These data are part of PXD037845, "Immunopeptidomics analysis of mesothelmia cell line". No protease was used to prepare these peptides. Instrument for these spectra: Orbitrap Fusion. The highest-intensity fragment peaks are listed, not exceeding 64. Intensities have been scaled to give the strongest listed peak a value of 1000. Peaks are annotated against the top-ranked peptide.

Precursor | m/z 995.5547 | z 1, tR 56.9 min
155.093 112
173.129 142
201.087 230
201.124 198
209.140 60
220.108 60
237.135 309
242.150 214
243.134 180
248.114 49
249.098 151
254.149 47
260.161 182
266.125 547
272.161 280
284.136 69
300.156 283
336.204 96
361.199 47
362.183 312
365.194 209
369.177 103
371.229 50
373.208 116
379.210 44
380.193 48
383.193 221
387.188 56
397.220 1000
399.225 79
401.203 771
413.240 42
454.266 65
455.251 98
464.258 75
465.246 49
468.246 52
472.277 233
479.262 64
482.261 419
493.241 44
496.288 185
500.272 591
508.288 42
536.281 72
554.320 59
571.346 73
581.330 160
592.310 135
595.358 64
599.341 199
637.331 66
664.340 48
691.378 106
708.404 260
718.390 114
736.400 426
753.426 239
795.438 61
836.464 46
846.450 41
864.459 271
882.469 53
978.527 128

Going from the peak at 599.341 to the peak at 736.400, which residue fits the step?
Observed 137.059, residue mass 137.059, matched to histidine (H).

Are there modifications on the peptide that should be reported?
None to report.

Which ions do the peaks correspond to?
y2	260.161
y3	397.220
y4	496.288
y5	595.358
y7	795.438
b2	201.124
b3	272.161
b4	401.203
b5	500.272
b6	599.341
b7	736.400
b8	864.459
y2-H2O	242.150
y3-H2O	379.210
y4-NH3	479.262
b4-H2O	383.193
b5-H2O	482.261
b6-H2O	581.330
b7-H2O	718.390
b8-H2O	846.450
a2	173.129
a4	373.208
a5	472.277
a6	571.346
a7	708.404
a8	836.464
p-NH3	978.527
internal AE	201.087
internal VH-CO	209.140
internal VH	237.135
internal HQ	266.125
internal AEV	300.156
internal VVH	336.204
internal VHQ	365.194
internal AEVV	399.225
internal IAEV	413.240
internal EVVH	465.246

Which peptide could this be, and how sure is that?
  SIAEVVHQL, probability 99%

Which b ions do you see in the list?
b2, b3, b4, b5, b6, b7 and b8.